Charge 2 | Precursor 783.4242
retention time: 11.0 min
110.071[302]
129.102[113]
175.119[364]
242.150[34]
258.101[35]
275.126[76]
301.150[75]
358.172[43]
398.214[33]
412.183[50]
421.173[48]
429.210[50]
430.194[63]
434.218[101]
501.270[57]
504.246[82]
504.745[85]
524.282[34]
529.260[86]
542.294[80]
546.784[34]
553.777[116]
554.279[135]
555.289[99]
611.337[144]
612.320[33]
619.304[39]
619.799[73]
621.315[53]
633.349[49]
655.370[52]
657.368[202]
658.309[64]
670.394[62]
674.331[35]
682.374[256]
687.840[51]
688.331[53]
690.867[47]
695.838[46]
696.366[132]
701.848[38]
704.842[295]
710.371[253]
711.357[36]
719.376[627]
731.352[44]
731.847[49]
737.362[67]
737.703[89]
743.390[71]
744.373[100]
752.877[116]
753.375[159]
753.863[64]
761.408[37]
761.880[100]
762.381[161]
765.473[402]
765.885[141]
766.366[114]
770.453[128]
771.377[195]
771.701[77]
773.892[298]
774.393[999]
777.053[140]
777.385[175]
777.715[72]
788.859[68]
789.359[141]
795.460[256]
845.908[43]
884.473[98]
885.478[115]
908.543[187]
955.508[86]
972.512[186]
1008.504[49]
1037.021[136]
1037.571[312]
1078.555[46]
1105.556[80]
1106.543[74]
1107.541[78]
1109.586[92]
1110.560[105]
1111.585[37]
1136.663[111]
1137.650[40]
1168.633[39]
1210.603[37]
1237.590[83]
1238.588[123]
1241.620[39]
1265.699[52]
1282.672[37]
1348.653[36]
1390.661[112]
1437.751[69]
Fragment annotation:
398.21 y3
611.34 y5
682.37 y6
795.46 y7
908.54 y8
1136.66 y10
1265.70 y11
633.35 y11(2+)
690.87 y12(2+)
1437.75 y13
719.38 y13(2+)
301.15 b3
430.19 b4
529.26 b5
658.31 b6
884.47 b8
955.51 b9
1168.63 b11
1282.67 b12
710.37 b13(2+)
129.10 y1-18
412.18 b4-18
753.38 b7-18
501.27 a5
242.15 int(IAG)
110.07 immonium H
Proposed peptide: KGDEVEIIAGRNHK (99%)
Modifications: none; Chemical formula: C66H112N22O22; Intensity explained: 29%; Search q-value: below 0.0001; Source protein: Large ribosomal subunit protein uL24 (rplX, B2UQM2); Protein positions: 7-20; Protein's organism: Akkermansia muciniphila; Order not fixed by the main ion series: G10-R11

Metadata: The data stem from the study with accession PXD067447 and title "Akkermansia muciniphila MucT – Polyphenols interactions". Organism of origin: Akkermansia muciniphila ATCC BAA-835. Conditions of this sample: strain: MucT (ATCC BAA-835); material: cells; medium: basal medium; treatment: vehicle control; time: 21 h. Peptides were generated by digestion with trypsin. Fragment spectra were generated by HCD and measured on Orbitrap Exploris 480.